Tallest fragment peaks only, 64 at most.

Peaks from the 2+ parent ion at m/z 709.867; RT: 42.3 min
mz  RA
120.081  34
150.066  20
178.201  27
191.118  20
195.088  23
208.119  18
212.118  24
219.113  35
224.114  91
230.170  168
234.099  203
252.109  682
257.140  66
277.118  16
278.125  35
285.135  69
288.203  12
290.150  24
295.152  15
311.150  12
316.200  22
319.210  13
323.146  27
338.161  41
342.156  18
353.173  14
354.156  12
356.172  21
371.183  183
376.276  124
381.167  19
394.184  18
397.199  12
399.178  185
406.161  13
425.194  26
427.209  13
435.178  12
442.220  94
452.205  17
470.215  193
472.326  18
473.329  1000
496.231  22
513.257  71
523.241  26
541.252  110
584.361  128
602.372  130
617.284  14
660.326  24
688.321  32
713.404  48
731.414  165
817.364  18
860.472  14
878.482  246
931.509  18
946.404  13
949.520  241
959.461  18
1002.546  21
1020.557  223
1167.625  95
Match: GGHFAAFEEPK[TMT6plex] - 99%
Mods: a TMT 6/10/11-plex tag on K11 | Molecular formula: C63[13C]4H96N15[15N]O18 | Monoisotopic mass: 1417.7193 Da | Matched intensity: 92% | Bonds covered: 8 of 10 | Protein: Epoxide hydrolase 1 (Ephx1, Q9D379) | Residues: 429-439 | Taxon: Mus musculus | Measured neutral mass: 1417.719 Da | Order taken from the database: G1-H3
Fragment matches: 120.081 -> imm. F; 191.118 -> int. FA-CO; 195.088 -> int. GH; 219.113 -> int. FA; 224.114 -> a3; 230.170 -> intact tag; 234.099 -> b3-H2O; 252.109 -> b3; 257.140 -> int. HF-CO; 277.118 -> int. FE; 285.135 -> int. HF; 290.150 -> int. FAA; 342.156 -> int. GHF; 356.172 -> int. HFA; 371.183 -> a4; 376.276 -> y1; 381.167 -> b4-H2O; 399.178 -> b4; 406.161 -> int. FEE; 427.209 -> int. HFAA; 442.220 -> a5; 452.205 -> b5-H2O; 470.215 -> b5; 473.329 -> y2; 513.257 -> a6; 523.241 -> b6-H2O; 541.252 -> b6; 584.361 -> y3-H2O; 602.372 -> y3; 660.326 -> a7; 688.321 -> b7; 713.404 -> y4-H2O; 731.414 -> y4; 817.364 -> b8; 860.472 -> y5-H2O; 878.482 -> y5; 931.509 -> y6-H2O; 946.404 -> b9; 949.520 -> y6; 1002.546 -> y7-H2O; 1020.557 -> y7; 1167.625 -> y8

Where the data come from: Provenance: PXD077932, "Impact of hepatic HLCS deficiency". Taxonomy: Mus musculus. The sample: run type: fraction series; material: liver; genotype: Hlcs floxed; time: 24 h fasted; tmt mix: eGFP-injected control and iCre-injected Hlcs liver knockout; fraction: 23. The protein sample was treated with trypsin for digestion. Instrument and fragmentation method: Orbitrap Fusion Lumos, HCD.